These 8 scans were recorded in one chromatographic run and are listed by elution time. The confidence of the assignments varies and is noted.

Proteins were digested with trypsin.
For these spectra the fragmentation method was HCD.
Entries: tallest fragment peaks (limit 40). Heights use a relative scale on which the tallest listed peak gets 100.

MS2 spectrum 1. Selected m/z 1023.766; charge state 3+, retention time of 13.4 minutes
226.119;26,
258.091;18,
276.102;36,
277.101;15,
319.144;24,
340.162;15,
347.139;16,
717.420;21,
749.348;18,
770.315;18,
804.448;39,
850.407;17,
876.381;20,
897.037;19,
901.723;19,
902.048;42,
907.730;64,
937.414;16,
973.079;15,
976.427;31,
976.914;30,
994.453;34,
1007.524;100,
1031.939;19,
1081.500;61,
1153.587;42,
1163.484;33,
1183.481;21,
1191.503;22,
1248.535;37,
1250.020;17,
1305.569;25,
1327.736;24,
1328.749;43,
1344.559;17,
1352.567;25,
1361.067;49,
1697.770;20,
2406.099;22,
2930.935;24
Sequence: MSGAPQNGNMQAESSSNASHSGSTSSQSGQR via the M+2 peak, 0.80; alternatively MSGAPQN(deam)GNMQAESSSNASHSGSTSSQSGQR via the M+1 peak, 0.05
Either deamidation, or the instrument picked a heavier isotope.
Assignments (top candidate):
internal GAP 226.119
b3-H2O 258.091
b3 276.102
a4 319.144
internal PQN 340.162
b4 347.139
y7 749.348
y8 850.407
y18^2 876.381
y20^2 976.427
y10 994.453
y21-NH3^2 1031.939
y11 1081.500
y24^2 1191.503
y25^2 1248.535
y13 1305.569
y27-NH3^2 1352.567
y27^2 1361.067

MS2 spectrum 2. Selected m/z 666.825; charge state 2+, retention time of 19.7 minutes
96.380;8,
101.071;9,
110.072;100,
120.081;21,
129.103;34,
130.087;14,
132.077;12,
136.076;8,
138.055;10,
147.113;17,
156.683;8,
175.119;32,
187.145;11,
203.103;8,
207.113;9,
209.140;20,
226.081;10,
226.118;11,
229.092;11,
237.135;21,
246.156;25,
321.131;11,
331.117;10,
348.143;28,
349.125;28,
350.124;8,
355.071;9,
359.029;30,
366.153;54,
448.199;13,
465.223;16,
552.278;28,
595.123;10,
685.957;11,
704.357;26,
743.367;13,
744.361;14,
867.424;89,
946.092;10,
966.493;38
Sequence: NNHVYSLEEAR via the M+1 peak, 0.99
Assignments:
imm H 110.072
imm Y 136.076
y1 175.119
internal HV-CO 209.140
b2 229.092
internal HV 237.135
y2 246.156
b3-H2O 348.143
b3-NH3 349.125
b3 366.153
b4-NH3 448.199
b4 465.223
y9^2 552.278
y6 704.357
y7 867.424
y8 966.493

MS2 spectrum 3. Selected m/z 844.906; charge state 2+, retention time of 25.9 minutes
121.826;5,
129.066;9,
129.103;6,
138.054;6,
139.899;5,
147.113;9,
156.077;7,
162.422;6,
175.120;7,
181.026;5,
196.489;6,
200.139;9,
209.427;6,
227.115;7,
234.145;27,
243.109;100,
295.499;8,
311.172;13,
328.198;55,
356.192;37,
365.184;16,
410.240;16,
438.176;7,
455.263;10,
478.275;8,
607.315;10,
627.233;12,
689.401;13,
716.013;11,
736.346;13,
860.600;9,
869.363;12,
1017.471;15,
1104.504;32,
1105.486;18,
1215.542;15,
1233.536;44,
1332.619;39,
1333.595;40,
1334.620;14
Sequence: AGNIVESGSHEELMSK via the M+1 peak, 0.99
Assignments:
b2 129.066
y1-H2O 129.103
y1 147.113
y2 234.145
b3 243.109
a4 328.198
b4 356.192
y3 365.184
b5 455.263
y4 478.275
y5 607.315
y6 736.346
y9 1017.471
y10 1104.504
y11-H2O 1215.542
y11 1233.536
y12 1332.619

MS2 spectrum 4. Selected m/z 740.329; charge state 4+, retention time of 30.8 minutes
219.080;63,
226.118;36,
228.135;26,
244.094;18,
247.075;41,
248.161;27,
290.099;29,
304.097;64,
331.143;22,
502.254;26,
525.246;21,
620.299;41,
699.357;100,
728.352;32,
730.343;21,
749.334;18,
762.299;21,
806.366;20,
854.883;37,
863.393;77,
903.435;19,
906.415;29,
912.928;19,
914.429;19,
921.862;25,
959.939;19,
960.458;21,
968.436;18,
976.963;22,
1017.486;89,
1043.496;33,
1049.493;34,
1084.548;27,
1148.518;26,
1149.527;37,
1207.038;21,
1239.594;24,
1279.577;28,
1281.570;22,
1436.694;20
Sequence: DMGLESEQDQVNNEEPEDREVHETK via the M+1 peak, 0.90
Assignments:
a2 219.080
b2 247.075
y2 248.161
b3 304.097
y10^2 620.299
y12^2 749.334
b7 762.299
y13^2 806.366
y14-NH3^2 854.883
y14^2 863.393
y15^2 912.928
y16-NH3^2 968.436
y16^2 976.963
y10 1239.594

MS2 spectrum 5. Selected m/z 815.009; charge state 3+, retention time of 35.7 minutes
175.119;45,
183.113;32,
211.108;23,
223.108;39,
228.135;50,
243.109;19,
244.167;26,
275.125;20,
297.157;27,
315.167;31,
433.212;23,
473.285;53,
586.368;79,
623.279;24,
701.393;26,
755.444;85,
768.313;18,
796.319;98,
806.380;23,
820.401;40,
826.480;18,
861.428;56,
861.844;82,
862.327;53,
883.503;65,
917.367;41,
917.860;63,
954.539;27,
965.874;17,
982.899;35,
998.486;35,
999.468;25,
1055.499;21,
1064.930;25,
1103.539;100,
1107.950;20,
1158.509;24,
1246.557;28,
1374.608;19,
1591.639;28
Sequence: LNSYNQMGC(cam)ESC(cam)HC(cam)DIGGALR via the M+1 peak, 0.99
Assignments:
y1 175.119
b2-NH3 211.108
b2 228.135
internal NQ 243.109
b3-H2O 297.157
b3 315.167
y5 473.285
y6 586.368
y11^2 623.279
y7 701.393
y14^2 796.319
y8 861.428
y15^2 861.844
y16-NH3^2 917.367
y17^2 982.899
y9 998.486
y19^2 1107.950
y10 1158.509
y12 1374.608
y14 1591.639

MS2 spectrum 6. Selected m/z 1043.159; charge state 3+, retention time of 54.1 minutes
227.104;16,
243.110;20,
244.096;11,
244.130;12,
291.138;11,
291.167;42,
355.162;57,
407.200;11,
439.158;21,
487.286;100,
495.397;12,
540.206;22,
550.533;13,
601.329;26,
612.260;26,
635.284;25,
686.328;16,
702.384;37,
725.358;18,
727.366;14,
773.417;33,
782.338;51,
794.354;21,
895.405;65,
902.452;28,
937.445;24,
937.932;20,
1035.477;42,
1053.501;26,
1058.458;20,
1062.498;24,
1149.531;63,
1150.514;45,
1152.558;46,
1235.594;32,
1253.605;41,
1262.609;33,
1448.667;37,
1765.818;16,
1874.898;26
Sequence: DGEHTIEISAVTPEQAGELSC(cam)EATNPVGSK via the M+1 peak, 0.95
Assignments:
internal PE 227.104
internal VGS 244.130
y3 291.167
internal PEQ 355.162
b4 439.158
y5 487.286
b5 540.206
y6 601.329
b6-H2O 635.284
y7 702.384
y8 773.417
b7 782.338
b8 895.405
y9 902.452
y18^2 937.445
b10-H2O 1035.477
b10 1053.501
y10 1062.498
y11 1149.531
b11 1152.558
b12-H2O 1235.594
b12 1253.605
y12 1262.609
y14 1448.667

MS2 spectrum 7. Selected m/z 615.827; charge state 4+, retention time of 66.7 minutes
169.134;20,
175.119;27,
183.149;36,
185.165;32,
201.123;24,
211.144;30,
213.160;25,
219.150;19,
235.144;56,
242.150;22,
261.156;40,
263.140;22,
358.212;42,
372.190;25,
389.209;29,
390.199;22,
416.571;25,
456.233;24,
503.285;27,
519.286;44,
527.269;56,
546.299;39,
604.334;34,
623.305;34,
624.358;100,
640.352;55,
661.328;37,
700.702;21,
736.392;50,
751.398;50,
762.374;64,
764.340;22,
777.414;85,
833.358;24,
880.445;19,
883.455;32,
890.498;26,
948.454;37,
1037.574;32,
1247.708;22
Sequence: VYPPPNGWDSVPIFIHLAHGSR via the M+1 peak, 0.80; alternatively VYPPPN(deam)GWDSVPIFIHLAHGSR, 0.10
Either deamidation, or the instrument picked a heavier isotope.
Assignments (top candidate):
y1 175.119
internal PI-CO 183.149
internal PI 211.144
a2 235.144
b2 263.140
internal PIF 358.212
y7^2 389.209
y11^3 416.571
y4 456.233
y9^2 519.286
y5 527.269
y11^2 624.358
y6 640.352
y19^3 700.702
y7 777.414
y8 890.498
y9 1037.574
y11 1247.708

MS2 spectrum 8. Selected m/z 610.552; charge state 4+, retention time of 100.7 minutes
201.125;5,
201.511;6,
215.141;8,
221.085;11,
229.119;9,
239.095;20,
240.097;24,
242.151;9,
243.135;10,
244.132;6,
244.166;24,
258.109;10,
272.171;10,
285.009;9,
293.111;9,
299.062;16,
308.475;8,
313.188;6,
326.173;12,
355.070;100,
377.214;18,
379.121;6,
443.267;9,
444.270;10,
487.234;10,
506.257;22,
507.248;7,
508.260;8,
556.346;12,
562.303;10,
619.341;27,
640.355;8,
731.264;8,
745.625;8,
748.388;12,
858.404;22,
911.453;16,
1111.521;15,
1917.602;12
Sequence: IGMGQIEEVIEQAEYELETTR via the M+1 peak, 0.90
Assignments:
y3 377.214
b5 487.234
y4 506.257
y5 619.341
y6 748.388
b8 858.404
y7 911.453
y9 1111.521